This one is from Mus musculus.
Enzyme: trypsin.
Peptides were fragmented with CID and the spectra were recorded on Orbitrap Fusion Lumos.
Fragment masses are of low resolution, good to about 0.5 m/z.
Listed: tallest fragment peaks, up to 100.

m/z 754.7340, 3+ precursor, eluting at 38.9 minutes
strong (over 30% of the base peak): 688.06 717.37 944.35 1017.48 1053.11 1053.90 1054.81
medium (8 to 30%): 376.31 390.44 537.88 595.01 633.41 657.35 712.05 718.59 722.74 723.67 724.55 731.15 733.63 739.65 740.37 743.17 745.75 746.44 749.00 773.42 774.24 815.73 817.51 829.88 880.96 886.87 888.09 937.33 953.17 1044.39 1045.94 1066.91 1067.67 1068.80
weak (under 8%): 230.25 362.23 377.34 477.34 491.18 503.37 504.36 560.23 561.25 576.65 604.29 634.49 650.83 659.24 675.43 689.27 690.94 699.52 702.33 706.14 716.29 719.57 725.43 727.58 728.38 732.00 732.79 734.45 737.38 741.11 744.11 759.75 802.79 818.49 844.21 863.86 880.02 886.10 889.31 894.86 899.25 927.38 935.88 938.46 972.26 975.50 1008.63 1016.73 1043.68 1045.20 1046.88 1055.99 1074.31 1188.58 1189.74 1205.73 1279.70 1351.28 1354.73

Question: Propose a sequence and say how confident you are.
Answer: [+229.1629]-C[+57.0215]LTYC[+57.0215]FNK[+229.1629]PEDK[+229.1629]
Conf.: confident

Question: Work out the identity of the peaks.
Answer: 376.31: y1, 491.18: y2, 717.37: y4, 829.88: y9²⁺, 880.96: y10²⁺, 937.33: y11²⁺, 390.44: b1, 503.37: b2, 604.29: b3, 927.38: b5, 773.42: b8²⁺, 886.87: b10²⁺, 944.35: b11²⁺, 362.23: a1, 537.88: b6²⁺ or y5²⁺, 595.01: y6²⁺ or b7²⁺, 377.34: y1 13C

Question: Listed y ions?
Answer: y1, y2, y4, y9, y10 and y11.